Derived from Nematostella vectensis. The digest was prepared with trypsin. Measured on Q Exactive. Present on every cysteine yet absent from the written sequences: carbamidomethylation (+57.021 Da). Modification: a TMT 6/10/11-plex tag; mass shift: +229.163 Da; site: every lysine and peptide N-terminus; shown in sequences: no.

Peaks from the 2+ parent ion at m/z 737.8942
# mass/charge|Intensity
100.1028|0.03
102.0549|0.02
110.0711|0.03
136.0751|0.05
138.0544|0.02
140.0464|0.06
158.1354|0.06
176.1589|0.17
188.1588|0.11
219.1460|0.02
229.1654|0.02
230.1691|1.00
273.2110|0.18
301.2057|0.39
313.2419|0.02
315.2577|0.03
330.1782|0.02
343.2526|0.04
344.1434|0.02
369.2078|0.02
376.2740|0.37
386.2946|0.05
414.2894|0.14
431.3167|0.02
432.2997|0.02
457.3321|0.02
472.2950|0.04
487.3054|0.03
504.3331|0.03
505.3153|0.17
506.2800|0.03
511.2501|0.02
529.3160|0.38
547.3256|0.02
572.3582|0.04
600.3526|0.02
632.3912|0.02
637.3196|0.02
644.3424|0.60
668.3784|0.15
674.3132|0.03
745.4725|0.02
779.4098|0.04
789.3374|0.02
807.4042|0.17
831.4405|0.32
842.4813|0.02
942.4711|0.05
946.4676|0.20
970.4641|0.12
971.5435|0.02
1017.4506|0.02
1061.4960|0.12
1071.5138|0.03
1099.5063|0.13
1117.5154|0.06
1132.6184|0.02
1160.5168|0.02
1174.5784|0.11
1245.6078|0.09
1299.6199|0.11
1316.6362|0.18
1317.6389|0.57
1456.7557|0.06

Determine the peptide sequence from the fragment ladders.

The neutral mass of the precursor (m/z 737.8942, 2+) is 1473.774 Da.

Reading from the C-terminal end, the y series starts at water plus a proton (19.018):
y1 376.2740: +357.2562 = K(+229.16)
y2 505.3153: +129.0413 = E
y3 668.3784: +163.0631 = Y
y4 831.4405: +163.0621 = Y
y5 946.4676: +115.0271 = D
y6 1061.4960: +115.0284 = D
y7 1174.5784: +113.0824 = L/I
What is left from the last y ion to MH+: 300.20 = A with the terminal +229.16

b series (read from the N-terminus; start 1.007, a proton):
b1 301.2057: +300.1984 = A with the terminal +229.16
b2 414.2894: +113.0837 = L/I
b3 529.3160: +115.0266 = D
b4 644.3424: +115.0264 = D
b5 807.4042: +163.0618 = Y
b6 970.4641: +163.0599 = Y
b7 1099.5063: +129.0422 = E
MH+ minus water minus the last b ion: 357.26 = K(+229.16)

Sequence matched: ALDDYYEK (theoretical mass 1473.776 Da). Caveat: nothing in these steps tells L from I.

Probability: 99%
Peak annotations: y1 376.2740, y2 505.3153, y3 668.3784, y4 831.4405, y5 946.4676, y6 1061.4960, y7 1174.5784, b1 301.2057, b2 414.2894, b3 529.3160, b4 644.3424, b5 807.4042, b6 970.4641, b7 1099.5063, y2-H2O 487.3054, a1 273.2110, a2 386.2946, a5 779.4098, a6 942.4711, a7 1071.5138, int. LDD 344.1434, immonium E 102.0549, immonium Y 136.0751, cleaved tag 230.1691